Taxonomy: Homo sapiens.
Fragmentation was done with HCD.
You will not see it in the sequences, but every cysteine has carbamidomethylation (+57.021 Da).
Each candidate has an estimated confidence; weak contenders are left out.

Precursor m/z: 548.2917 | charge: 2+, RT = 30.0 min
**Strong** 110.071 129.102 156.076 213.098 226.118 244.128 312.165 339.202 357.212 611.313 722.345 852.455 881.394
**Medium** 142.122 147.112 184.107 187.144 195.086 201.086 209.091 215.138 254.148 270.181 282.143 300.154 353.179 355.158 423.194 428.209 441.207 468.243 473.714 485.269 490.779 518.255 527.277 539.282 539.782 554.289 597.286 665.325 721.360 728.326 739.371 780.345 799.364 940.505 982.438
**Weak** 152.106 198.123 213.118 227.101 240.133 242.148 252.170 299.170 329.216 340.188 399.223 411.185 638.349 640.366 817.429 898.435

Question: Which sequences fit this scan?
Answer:
1. DKLQGIEVGH (confidence 0.99)

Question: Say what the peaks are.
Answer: 156.08 is y1+ | 213.10 is y2+ | 312.17 is y3+ | 441.21 is y4+ | 554.29 is y5+ | 611.31 is y6+ | 739.37 is y7+ | 852.46 is y8+ | 490.78 is y9++ | 244.13 is b2+ | 357.21 is b3+ | 485.27 is b4+ | 940.51 is b9+ | 195.09 is y2-H2O+ | 423.19 is y4-H2O+ | 721.36 is y7-H2O+ | 722.35 is y7-NH3+ | 226.12 is b2-H2O+ | 227.10 is b2-NH3+ | 339.20 is b3-H2O+ | 340.19 is b3-NH3+ | 468.24 is b4-NH3+ | 638.35 is b6-NH3+ | 329.22 is a3+ | 539.28 is parent-H2O++ | 539.78 is parent-NH3++ | 242.15 is int(LQ) | 282.14 is int(GIE-H2O) | 299.17 is int(LQG) | 300.15 is int(GIE) | 399.22 is int(GIEV) | 428.21 is int(QGIE) | 110.07 is Imm-H